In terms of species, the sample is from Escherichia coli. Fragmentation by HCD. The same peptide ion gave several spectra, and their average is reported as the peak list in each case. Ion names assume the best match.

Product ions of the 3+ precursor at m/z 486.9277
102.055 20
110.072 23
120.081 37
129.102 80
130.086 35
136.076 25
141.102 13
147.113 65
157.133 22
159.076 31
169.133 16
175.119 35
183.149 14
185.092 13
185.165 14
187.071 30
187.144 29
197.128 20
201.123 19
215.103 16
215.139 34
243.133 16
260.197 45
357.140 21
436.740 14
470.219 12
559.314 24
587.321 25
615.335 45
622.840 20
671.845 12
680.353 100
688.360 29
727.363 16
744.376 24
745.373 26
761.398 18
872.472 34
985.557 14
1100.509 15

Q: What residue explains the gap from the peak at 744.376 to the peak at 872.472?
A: Here the gap is 128.096, a match for lysine (K) with its residue mass of 128.095.

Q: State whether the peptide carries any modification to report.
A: Yep: deamidation on N2.

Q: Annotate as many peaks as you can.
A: y1 +K (147.113) | y2 +I (260.197) | y5 +PEE (615.335) | y6 +E (744.376) | y7 +K (872.472) | y7(2+) (436.740) | y8 +L (985.557) | y11(2+) +AST (622.840) | y12(2+) +N(deam) (680.353) | b2 +VN(deam) (215.103) | y1-H2O (129.102) | y1-NH3 (130.086) | y12-NH3(2+) (671.845) | internal-AS (159.076) | internal-N(deam)A (187.071) | internal-TL-CO (187.144) | internal-TL-H2O (197.128) | internal-TL (215.139) | internal-EI (243.133) | imm E (102.055)

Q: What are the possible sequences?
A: VN(deam)ASTLKEPEEIK
Conf.: 99%

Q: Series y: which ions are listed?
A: y1, y2, y5, y6, y7, y8, y11 and y12.

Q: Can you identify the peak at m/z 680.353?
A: The peak at m/z 680.353 belongs to y12(2+), i.e. the last 12 residues (NASTLKEPEEIK), charge 2+.

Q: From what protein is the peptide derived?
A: Glycine--tRNA ligase beta subunit (glyS, P00961), residues 601 to 613.

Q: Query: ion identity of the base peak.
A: The m/z 680.353 peak is y12(2+), meaning the last 12 residues (NASTLKEPEEIK), charge 2+.